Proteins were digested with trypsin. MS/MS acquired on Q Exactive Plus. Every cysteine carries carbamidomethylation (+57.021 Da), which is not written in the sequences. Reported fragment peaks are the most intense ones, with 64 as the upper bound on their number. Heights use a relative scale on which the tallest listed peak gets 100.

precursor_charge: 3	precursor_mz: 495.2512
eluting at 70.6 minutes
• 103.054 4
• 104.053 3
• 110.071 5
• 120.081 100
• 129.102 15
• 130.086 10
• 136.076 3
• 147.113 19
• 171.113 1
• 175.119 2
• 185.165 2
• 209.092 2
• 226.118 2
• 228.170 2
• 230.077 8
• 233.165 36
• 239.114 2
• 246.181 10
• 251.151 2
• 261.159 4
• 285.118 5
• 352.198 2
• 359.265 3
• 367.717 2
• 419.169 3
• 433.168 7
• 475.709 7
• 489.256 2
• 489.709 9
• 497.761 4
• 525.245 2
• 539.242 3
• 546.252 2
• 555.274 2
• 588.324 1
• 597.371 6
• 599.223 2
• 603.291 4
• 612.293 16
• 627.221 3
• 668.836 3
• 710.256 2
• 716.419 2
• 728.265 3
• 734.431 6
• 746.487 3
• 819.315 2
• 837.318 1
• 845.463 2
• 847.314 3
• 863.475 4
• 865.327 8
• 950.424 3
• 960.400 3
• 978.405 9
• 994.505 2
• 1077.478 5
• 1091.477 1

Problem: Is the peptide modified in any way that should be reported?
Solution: Modifications to report: none.

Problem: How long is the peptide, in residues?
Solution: Number of residues: 13.

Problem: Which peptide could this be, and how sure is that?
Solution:
#1 FLGGDMEHTHLVK - firm, 99%

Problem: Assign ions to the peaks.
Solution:
  147.113 y1 +K
  246.181 y2 +V
  359.265 y3 +L
  597.371 y5 +TH
  734.431 y6 +H
  367.717 y6++
  863.475 y7 +E
  994.505 y8 +M
  497.761 y8++
  555.274 y9++ +D
  612.293 y11++ +GG
  668.836 y12++ +L
  261.159 b2 +FL
  129.102 y1-H2O
  130.086 y1-NH3
  228.170 y2-H2O
  716.419 y6-H2O
  845.463 y7-H2O
  603.291 y11-H2O++
  233.165 a2
  171.113 internal-LG
  230.077 internal-GGD
  239.114 internal-HT
  251.151 internal-HL
  352.198 internal-THL
  489.256 internal-HTHL
  104.053 Imm-M
  110.071 Imm-H
  120.081 Imm-F